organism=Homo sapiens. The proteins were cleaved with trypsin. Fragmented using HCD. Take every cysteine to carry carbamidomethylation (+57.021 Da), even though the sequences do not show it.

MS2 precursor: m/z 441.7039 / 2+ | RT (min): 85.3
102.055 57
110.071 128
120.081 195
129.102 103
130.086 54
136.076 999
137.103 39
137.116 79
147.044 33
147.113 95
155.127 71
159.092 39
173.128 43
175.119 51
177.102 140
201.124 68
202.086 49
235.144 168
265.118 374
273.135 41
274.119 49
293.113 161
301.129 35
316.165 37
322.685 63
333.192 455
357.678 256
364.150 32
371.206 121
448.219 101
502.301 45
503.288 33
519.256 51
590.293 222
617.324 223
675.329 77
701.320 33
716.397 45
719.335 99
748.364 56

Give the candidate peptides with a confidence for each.
YEAAN(deam)WK (firm)

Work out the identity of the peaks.
147.113 y1 | 333.192 y2 | 448.219 y3 | 519.256 y4 | 590.293 y5 | 719.335 y6 | 293.113 b2 | 364.150 b3 | 129.102 y1-H2O | 130.086 y1-NH3 | 316.165 y2-NH3 | 701.320 y6-H2O | 265.118 a2 | 102.055 E immonium | 136.076 Y immonium | 159.092 W immonium

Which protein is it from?
Proteasome subunit alpha type-6 (PSMA6, P60900), residues 96 to 102.

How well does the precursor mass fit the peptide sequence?
Calculated m/z 441.7032 implies an error of +1.5 ppm.